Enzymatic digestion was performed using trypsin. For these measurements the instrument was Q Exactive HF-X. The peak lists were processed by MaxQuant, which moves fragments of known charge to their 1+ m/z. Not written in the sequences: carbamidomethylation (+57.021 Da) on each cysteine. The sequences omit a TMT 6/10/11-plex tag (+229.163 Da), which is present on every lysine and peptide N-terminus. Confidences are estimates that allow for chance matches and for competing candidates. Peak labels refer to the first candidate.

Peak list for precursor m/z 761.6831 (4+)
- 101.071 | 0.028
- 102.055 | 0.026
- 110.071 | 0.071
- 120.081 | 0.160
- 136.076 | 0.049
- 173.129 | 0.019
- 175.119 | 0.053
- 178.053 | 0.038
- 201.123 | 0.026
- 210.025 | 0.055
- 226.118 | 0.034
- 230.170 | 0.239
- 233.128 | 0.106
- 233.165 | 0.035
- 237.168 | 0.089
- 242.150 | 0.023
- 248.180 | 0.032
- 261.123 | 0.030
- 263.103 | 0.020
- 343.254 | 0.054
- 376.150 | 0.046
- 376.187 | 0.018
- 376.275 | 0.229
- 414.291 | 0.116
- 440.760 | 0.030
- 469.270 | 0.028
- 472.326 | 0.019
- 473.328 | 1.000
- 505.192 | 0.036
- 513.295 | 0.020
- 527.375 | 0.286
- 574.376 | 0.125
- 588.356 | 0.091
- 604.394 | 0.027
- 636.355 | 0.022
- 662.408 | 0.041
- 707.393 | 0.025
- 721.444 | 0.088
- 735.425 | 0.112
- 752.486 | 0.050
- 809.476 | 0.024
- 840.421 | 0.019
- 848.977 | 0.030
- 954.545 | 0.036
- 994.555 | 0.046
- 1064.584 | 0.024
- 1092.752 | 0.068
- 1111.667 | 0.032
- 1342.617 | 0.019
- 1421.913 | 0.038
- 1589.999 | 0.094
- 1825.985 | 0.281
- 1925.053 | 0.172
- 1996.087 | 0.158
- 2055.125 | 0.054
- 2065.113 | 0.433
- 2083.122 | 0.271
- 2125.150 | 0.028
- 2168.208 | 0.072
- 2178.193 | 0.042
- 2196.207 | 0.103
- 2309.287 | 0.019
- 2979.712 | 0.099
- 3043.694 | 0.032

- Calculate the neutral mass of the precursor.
  3042.703 Da, i.e. (m/z − 1.00728) × 4.

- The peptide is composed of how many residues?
  24 residues in total.

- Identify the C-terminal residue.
  Lysine, symbol K.

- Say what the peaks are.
  376.275 (y1 +K); 473.328 (y2 +P); 237.168 (y2++); 588.356 (y3 +D); 735.425 (y4 +F); 343.254 (b1 +L); 414.291 (b2 +A); 527.375 (b3 +L); 752.486 (b5 +PQ); 954.545 (b7 +SD); 848.977 (b14++); 1825.985 (b15 +E); 1925.053 (b16 +V); 1996.087 (b17 +A); 2083.122 (b18 +S); 2196.207 (b19 +L); 2309.287 (b20 +L); 2065.113 (b18-H2O); 2178.193 (b19-H2O); 2055.125 (a18); 2168.208 (a19); 3043.694 (precursor); 173.129 (internal SL-CO); 201.123 (internal SL); 226.118 (internal PQ); 263.103 (internal FD); 376.187 (internal LFD); 101.071 (Imm-Q); 102.055 (Imm-E); 120.081 (Imm-F); 230.170 (intact tag)

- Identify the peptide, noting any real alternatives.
  - LALPQSDASLLSRDEVASLLFDPK - 99%